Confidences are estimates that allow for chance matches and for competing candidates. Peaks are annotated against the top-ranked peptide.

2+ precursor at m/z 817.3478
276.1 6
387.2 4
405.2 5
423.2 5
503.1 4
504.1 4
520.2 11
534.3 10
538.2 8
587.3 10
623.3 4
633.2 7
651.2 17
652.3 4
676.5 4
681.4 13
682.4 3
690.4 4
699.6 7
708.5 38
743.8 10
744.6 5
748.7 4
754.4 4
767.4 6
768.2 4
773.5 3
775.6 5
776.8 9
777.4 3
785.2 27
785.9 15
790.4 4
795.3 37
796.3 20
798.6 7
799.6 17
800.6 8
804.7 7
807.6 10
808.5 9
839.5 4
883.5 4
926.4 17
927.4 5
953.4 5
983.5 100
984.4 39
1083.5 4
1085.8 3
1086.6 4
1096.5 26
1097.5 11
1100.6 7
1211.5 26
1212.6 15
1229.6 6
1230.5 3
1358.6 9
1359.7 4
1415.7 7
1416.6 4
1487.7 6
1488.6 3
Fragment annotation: y4 at 534.3 | y5 +F at 681.4 | y6 +N at 795.3 | y7 +M at 926.4 | y8 +G at 983.5 | y9 +L at 1096.5 | y10 +D at 1211.5 | y12 +GM[Oxidation] at 1415.7 | y13^2 +A at 743.8 | b4 at 423.2 | b5 +D at 538.2 | b6 +L at 651.2 | b8 +GM at 839.5 | b9 +N at 953.4 | b10 +F at 1100.6 | b11 +E at 1229.6 | b13 +EE at 1487.7 | y3-18 at 387.2 | y6-18 at 777.4 | b5-18 at 520.2 | b6-18 at 633.2 | b7-18 at 690.4 | b10-17 at 1083.5 | a6 at 623.3 | y12^2 or b7 at 708.5 | y11 or b12 at 1358.6 | b6 M+1 at 652.3 | y5 M+1 at 682.4 | y6 M+1 at 796.3 | y7 M+1 at 927.4 | y8 M+1 at 984.4 | y9 M+1 at 1097.5 | y10 M+1 at 1212.6 | b11 M+1 at 1230.5 | y12 M+1 at 1416.6 | b13 M+1 at 1488.6
What it could be:
1) FAGM[Oxidation]DLGMNFEEEK: 99%
Mods: oxidation on M4
Theoretical neutral mass: 1632.6800 Da
Error: +0.6 ppm
Matched intensity: 71%
Bonds covered: 11 of 13
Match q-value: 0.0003
Source protein: Heat shock protein 90 (Heat shock protein HtpG)(High temperature protein G) (htpG, Q18D10)
Precursor neutral mass: 1632.681 Da
Residues the ladder does not order: G3-M4

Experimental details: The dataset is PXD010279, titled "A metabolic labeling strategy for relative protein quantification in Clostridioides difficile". The sample was taken from Clostridioides difficile 630. Cytosolic protein from sonicated cells, 14N sample mixed 1:1 with 15N heavy standard, SDS-PAGE with 10 gel slices, in-gel trypsin digestion, iRT peptides; nanoLC C18 80 min gradient, LTQ Orbitrap Velos Pro, top-20 DDA. Digestion: trypsin. The measurements used LTQ Orbitrap Velos as the mass spectrometer and CID for fragmentation. Low-resolution MS/MS; allow 0.5 m/z on fragment masses.